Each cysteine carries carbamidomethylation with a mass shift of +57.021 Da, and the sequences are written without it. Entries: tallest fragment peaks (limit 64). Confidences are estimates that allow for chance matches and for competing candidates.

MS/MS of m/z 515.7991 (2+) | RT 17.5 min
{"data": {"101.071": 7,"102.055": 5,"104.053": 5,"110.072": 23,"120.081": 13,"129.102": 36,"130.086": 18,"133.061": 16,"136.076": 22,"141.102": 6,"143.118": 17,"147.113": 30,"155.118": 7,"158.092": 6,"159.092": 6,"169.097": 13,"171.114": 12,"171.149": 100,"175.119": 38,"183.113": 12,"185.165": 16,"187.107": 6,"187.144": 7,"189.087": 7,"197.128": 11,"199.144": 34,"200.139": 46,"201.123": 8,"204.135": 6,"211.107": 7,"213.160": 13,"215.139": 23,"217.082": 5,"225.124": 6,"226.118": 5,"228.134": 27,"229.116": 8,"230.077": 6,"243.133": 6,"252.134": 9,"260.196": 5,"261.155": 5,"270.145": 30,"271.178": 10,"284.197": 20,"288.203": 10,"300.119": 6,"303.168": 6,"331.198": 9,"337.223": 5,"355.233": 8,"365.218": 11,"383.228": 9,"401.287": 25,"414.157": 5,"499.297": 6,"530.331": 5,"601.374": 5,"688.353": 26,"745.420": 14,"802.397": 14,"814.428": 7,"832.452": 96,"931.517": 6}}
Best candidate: VVSGSAEIIR
Confidence in the match: 99%
PTMs: none; Chemical formula: C44H79N13O15; Calculated monoisotopic mass: 1029.5819 Da; Error: +1.7 ppm; Intensity explained: 35%; Precursor neutral mass: 1029.584 Da; Order taken from the database: G4-A6
Interpreted peaks:
- y1, 175.119
- y2, 288.203
- y3, 401.287
- y4, 530.331
- y7, 745.420
- y8, 832.452
- y9, 931.517
- b2, 199.144
- y1-NH3, 158.092
- y2-NH3, 271.178
- a2, 171.149
- Imm-E, 102.055

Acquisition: Organism(s): Arabidopsis thaliana. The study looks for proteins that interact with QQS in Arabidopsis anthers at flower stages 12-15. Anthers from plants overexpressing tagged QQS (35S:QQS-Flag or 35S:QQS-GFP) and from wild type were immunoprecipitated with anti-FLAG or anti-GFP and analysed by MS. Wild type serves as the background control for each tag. The sample was digested using trypsin. Fragmentation was carried out by HCD, with LTQ as the instrument.